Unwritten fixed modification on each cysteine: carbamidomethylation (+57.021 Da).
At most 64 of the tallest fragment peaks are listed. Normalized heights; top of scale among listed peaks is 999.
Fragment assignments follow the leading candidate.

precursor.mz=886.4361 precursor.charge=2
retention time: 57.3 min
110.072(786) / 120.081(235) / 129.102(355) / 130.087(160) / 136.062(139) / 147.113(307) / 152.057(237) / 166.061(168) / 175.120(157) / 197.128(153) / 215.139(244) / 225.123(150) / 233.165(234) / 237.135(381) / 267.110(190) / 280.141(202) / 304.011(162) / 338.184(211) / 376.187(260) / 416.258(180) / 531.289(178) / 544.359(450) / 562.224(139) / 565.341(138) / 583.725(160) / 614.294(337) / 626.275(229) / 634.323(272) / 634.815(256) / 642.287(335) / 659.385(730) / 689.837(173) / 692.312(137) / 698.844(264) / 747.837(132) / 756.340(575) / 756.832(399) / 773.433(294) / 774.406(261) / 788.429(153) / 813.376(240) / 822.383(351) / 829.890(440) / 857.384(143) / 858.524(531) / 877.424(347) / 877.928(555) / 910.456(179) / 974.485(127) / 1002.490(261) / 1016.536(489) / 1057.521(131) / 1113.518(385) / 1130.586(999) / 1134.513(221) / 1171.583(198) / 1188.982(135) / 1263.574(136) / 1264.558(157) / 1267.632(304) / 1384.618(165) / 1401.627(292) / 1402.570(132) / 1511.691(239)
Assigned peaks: y1 +K at 147.113, y4 +RIQ at 544.359, y5 +D at 659.385, y6 +D at 774.406, y8 +EL at 1016.536, y9 +N at 1130.586, y10 +H at 1267.632, y10(2+) at 634.323, y11(2+) +E at 698.844, y12 +D at 1511.691, y13(2+) +F at 829.890, b3 +IFD at 376.187, b5 +EH at 642.287, b6 +N at 756.340, b11 at 1384.618, b13(2+) +IQ at 813.376, y1-H2O at 129.102, y1-NH3 at 130.087, y11-H2O(2+) at 689.837, y12-NH3(2+) at 747.837, a2 at 233.165, a5 at 614.294, p-H2O(2+) at 877.424, p-NH3(2+) at 877.928, int. EH at 267.110, imm(H) at 110.072, imm(F) at 120.081
Sequence: IFDEHNELDDRIQK 99%
Formula: C76H118N22O27
Intensity explained: 56%
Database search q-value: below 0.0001
Source protein: DUF465 domain-containing protein (HCBAA847_2110, A0AAI8QHS5)
Measured neutral mass: 1770.858 Da
Order not shown by the fragments: E7-L8, I12-Q13

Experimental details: The sample comes from Helicobacter cinaedi CCUG 18818 = ATCC BAA-847. Bacterial cells lysed in SDS/urea, reduced with DTT, alkylated with iodoacetamide, trypsin digested, StageTip desalted; nanoLC on 50 cm C18 column, Q Exactive HF-X DDA top-15 HCD; Mascot and X! Tandem search. Recorded for this sample: strain: ATCC BAA-847. Proteins were digested with trypsin.